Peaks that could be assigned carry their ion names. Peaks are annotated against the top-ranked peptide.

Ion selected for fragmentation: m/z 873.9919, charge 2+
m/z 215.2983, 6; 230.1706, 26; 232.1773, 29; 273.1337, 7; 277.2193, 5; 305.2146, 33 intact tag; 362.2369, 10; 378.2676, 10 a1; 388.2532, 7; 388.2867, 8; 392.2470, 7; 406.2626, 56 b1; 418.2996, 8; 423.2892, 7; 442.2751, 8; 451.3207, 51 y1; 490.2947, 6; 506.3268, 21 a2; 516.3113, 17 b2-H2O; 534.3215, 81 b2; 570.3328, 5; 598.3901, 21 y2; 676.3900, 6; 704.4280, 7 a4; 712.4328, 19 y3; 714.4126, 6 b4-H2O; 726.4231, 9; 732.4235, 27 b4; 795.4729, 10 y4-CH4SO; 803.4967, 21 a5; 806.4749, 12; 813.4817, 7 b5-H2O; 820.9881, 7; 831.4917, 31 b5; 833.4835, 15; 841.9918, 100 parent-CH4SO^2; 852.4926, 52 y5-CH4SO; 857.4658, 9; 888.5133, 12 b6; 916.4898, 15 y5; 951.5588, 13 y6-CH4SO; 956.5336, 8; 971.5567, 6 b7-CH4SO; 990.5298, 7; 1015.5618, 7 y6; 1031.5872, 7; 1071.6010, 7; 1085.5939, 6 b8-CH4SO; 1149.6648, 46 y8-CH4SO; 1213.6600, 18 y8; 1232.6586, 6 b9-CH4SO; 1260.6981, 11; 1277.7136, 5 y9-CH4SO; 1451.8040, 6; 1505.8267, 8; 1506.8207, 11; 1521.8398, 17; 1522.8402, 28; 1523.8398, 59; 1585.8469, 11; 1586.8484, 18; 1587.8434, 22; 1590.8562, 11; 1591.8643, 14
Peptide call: [+304.2071]-TQPTVGM[+15.9949]NFK[+304.2071] - almost certain, 99%
PTMs: a TMTpro tag on the N-terminus, oxidation on M7 and a TMTpro tag on K10 | Calculated monoisotopic mass: 1745.9631 Da | Backbone bonds with an ion: 8 of 9 | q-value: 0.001 | Source protein: Small ribosomal subunit protein eS17 (RPS17, P08708) | Species: Homo sapiens | Stretches of unproven order: P3-T4

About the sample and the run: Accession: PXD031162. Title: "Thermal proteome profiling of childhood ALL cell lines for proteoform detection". Species of origin: Homo sapiens. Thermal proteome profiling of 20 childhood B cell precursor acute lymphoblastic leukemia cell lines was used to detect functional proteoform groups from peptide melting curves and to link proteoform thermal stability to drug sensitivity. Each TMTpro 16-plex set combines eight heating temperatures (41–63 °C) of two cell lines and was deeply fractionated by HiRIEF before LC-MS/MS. Sample conditions: material: cells; health: childhood B cell precursor acute lymphoblastic leukemia; extract: soluble protein after heat treatment; fraction: 57. The digestion used trypsin. Mass spectrometer Q Exactive HF, fragmentation HCD.